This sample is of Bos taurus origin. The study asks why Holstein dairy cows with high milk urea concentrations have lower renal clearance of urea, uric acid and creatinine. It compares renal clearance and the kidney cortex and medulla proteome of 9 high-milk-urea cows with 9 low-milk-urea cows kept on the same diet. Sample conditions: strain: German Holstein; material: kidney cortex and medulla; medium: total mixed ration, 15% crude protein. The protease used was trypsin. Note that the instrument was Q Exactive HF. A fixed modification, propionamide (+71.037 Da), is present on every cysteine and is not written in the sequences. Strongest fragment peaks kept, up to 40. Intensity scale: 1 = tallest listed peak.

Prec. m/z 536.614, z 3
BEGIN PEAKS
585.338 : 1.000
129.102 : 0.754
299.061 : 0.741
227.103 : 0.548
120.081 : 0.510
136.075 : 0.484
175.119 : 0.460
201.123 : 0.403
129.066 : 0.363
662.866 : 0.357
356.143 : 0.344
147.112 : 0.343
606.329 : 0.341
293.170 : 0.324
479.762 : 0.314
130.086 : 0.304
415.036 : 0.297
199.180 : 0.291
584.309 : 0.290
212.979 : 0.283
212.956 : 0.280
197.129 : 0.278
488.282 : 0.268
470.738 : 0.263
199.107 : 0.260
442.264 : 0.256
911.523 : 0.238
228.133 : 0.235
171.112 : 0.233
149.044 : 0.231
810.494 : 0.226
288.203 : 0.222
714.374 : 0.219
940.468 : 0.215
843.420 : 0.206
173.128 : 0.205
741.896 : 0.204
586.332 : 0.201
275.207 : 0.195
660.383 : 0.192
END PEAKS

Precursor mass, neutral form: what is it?
With 1.00728 as the proton mass, (m/z − 1.00728) × 3 = 1606.820 Da.

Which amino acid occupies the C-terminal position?
Arginine, R.

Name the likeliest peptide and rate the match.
{"QLLSPEPEEPAELR": "99%"}

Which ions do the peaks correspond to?
175.119 = y1 +R, 288.203 = y2 +L, 488.282 = y4 +AE, 585.338 = y5 +P, 293.170 = y5²⁺, 714.374 = y6 +E, 843.420 = y7 +E, 940.468 = y8 +P, 470.738 = y8²⁺, 442.264 = b4, 356.143 = int EPE

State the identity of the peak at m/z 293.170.
The peak at m/z 293.170 is y5²⁺: the last 5 residues (PAELR), charge 2+.